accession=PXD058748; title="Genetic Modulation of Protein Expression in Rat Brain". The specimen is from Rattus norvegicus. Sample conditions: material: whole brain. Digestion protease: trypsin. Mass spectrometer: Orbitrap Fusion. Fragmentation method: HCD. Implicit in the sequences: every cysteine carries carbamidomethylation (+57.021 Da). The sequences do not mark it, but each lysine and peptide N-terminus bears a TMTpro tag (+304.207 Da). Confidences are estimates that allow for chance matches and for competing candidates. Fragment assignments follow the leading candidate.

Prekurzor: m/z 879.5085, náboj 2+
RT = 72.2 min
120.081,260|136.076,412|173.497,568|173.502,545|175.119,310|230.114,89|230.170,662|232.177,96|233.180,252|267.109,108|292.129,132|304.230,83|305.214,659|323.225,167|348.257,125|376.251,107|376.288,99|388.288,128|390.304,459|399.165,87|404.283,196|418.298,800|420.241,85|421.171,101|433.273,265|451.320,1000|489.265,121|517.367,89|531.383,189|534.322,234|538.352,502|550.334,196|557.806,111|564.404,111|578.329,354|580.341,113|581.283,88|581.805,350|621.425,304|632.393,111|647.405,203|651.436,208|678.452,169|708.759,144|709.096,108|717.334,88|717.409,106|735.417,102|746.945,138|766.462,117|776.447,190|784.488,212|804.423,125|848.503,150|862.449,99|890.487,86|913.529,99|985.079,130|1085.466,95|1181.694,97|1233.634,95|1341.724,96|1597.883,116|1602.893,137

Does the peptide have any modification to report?
No modifications to list.

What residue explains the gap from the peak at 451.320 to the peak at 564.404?
The two peaks differ by 113.084; this matches leucine or isoleucine (L/I), residue mass 113.084.

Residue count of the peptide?
It contains 10 residues.

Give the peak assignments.
y1 +K (451.32), y2 +I (564.40), y3 +G (621.43), y4 +Y (784.49), b1 +L (418.30), b2 +C (578.33), b4 +PE (804.42), a1 (390.30), a2 (550.33), immonium Y (136.08), cleaved tag (305.21)

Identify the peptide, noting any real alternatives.
LCPEGLYGIK
Probability: 0.99

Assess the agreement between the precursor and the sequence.
-1.0 ppm, based on a calculated m/z of 879.5094.